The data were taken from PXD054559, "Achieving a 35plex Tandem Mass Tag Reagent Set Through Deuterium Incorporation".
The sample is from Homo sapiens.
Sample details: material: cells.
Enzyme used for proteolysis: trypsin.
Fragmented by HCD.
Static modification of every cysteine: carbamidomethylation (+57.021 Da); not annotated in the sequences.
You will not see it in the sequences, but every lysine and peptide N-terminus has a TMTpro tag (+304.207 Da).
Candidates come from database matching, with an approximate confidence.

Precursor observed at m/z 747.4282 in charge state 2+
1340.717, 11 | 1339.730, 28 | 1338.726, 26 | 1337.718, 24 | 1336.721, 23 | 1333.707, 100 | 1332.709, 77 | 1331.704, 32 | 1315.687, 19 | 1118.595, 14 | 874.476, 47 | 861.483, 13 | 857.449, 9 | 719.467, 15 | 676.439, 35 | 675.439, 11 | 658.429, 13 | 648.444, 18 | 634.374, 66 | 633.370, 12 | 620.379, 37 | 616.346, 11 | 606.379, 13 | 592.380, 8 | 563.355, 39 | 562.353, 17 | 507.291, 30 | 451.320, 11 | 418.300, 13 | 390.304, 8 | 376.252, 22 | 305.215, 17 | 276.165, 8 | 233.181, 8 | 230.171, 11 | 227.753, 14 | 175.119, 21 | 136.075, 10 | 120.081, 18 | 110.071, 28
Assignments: y1+ = 175.119; y2+ = 276.165; y5+ = 633.370; y8+ = 874.476; y10+ = 1118.595; b1+ = 376.252; b2+ = 507.291; b3+ = 620.379; b6+ = 861.483; y5-NH3+ = 616.346; y8-NH3+ = 857.449; a3+ = 592.380; imm. F = 120.081; cleaved tag = 305.215
Interpretation: AMLPGSPLFTR
Est. probability: 0.99
Other candidates: none
Intensity explained: 29%; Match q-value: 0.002